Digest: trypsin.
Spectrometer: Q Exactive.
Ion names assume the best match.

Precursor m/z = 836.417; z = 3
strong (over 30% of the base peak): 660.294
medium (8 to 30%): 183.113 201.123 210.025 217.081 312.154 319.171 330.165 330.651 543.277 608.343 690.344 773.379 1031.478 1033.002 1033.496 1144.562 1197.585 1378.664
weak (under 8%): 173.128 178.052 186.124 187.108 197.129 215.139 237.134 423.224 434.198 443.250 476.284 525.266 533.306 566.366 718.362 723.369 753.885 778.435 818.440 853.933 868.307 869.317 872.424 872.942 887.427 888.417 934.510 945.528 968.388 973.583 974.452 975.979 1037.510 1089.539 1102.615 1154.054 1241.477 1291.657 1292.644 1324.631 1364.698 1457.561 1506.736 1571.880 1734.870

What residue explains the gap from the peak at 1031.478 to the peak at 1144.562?
The difference is 113.084, which corresponds to leucine or isoleucine (L/I), residue mass 113.084.

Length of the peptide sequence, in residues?
Number of residues: 23.

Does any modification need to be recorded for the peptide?
No, none.

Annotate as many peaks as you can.
173.128,a2
183.113,b2-H2O
201.123,b2
217.081,int. SE
312.154,b3-H2O
319.171,y3
330.165,b3
330.651,y6(2+)
434.198,y4
443.250,b4
476.284,int. IKSF
660.294,y6
753.885,y14(2+)
773.379,y7
853.933,y16(2+)
887.427,y8
974.452,y9
975.979,y18(2+)
1031.478,y10
1033.002,y19(2+)
1033.496,y19(2+) isotope
1037.510,b19(2+)
1089.539,y20(2+)
1144.562,y11
1154.054,y21(2+)
1197.585,y22(2+)
1378.664,y13
1506.736,y14
1734.870,b16

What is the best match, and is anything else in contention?
- LSELNDESIKSFLGSNIPEDGSR: 0.99

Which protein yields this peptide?
ABC transporter C family member 14 (ABCC14, Q9LZJ5), residues 928 to 950; number of other genes with the same peptide: 4.

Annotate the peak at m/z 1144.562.
The ion at m/z 1144.562 is y11, corresponding to the last 11 residues (LGSNIPEDGSR), charge 1+.

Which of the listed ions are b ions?
b2, b3, b4, b16 and b19.